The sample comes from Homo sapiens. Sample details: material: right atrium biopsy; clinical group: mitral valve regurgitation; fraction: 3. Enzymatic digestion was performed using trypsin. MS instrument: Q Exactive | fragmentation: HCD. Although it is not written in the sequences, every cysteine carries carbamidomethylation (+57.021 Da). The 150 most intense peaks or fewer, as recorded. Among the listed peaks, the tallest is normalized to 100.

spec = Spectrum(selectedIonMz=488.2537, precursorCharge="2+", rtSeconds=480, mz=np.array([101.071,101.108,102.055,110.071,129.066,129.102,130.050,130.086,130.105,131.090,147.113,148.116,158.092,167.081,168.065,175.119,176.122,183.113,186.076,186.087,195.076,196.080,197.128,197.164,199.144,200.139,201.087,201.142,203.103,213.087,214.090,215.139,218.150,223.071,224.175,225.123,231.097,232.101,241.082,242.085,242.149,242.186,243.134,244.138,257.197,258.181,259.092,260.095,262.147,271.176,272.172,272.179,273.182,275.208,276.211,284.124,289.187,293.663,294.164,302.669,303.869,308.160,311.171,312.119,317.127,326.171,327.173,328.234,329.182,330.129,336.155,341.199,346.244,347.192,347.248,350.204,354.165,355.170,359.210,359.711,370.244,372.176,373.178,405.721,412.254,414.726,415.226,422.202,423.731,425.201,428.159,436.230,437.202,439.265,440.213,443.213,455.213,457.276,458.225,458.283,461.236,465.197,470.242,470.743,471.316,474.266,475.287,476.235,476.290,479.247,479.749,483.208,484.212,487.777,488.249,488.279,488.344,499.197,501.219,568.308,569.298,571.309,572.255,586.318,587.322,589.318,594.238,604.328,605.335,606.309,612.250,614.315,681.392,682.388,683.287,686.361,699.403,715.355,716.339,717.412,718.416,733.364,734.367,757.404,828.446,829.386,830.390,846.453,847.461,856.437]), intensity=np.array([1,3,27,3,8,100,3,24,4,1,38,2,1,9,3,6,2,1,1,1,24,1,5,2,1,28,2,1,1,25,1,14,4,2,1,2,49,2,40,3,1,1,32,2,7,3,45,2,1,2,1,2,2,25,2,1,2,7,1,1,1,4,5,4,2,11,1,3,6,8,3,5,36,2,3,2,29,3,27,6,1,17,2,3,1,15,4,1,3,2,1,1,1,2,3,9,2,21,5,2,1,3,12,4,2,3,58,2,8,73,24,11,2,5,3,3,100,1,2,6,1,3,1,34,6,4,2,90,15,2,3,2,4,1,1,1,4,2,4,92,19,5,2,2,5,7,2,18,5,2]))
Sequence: ELEEAEKK
Reliability: low
Alternative assignments: ELEEAKEK (very low)
Two adjacent residues could be the other way round.
Identified fragments, assuming the first:
| m/z | ion |
|---|---|
| 101.11 | immonium K |
| 102.06 | a(1) |
| 129.10 | y(1)-H2O |
| 130.09 | y(1)-NH3 |
| 130.11 | y(1)-H2O M+1 |
| 131.09 | y(1)-NH3 M+1 |
| 147.11 | y(1) |
| 148.12 | y(1) M+1 |
| 201.09 | int. EA |
| 215.14 | a(2) |
| 225.12 | b(2)-H2O |
| 231.10 | int. EE-CO |
| 232.10 | int. EE-CO M+1 |
| 241.08 | int. EE-H2O |
| 242.09 | int. EE-H2O M+1 |
| 243.13 | b(2) |
| 244.14 | b(2) M+1 |
| 257.20 | y(2)-H2O |
| 258.18 | y(2)-NH3 |
| 259.09 | int. EE |
| 260.10 | int. EE M+1 |
| 275.21 | y(2) |
| 276.21 | y(2) M+1 |
| 293.66 | y(5)-H2O++ |
| 294.16 | y(5)-H2O++ M+1 |
| 302.67 | y(5)++ |
| 311.17 | int. AEK-H2O |
| 312.12 | int. EEA-H2O |
| 329.18 | int. AEK |
| 330.13 | int. EEA |
| 354.17 | b(3)-H2O |
| 355.17 | b(3)-H2O M+1 |
| 372.18 | b(3) |
| 373.18 | b(3) M+1 |
| 414.73 | y(7)-H2O++ |
| 415.23 | y(7)-H2O++ M+1 |
| 423.73 | y(7)++ |
| 443.21 | int. LEEA |
| 457.28 | y(4)-H2O |
| 458.23 | int. EAEK |
| 458.28 | y(4)-H2O M+1 |
| 475.29 | y(4) |
| 476.29 | y(4) M+1 |
| 479.25 | p-H2O++ |
| 479.75 | p-H2O++ M+1 |
| 483.21 | b(4)-H2O |
| 484.21 | b(4)-H2O M+1 |
| 488.25 | p++ |
| 501.22 | b(4) |
| 572.26 | b(5) |
| 586.32 | y(5)-H2O |
| 587.32 | y(5)-H2O M+1 |
| 604.33 | y(5) |
| 605.34 | y(5) M+1 |
| 683.29 | b(6)-H2O |
| 715.36 | y(6)-H2O |
| 716.34 | y(6)-NH3 |
| 733.36 | y(6) |
| 734.37 | y(6) M+1 |
| 828.45 | y(7)-H2O |
| 829.39 | b(7) |
| 830.39 | b(7) M+1 |
| 846.45 | y(7) |
| 847.46 | y(7) M+1 |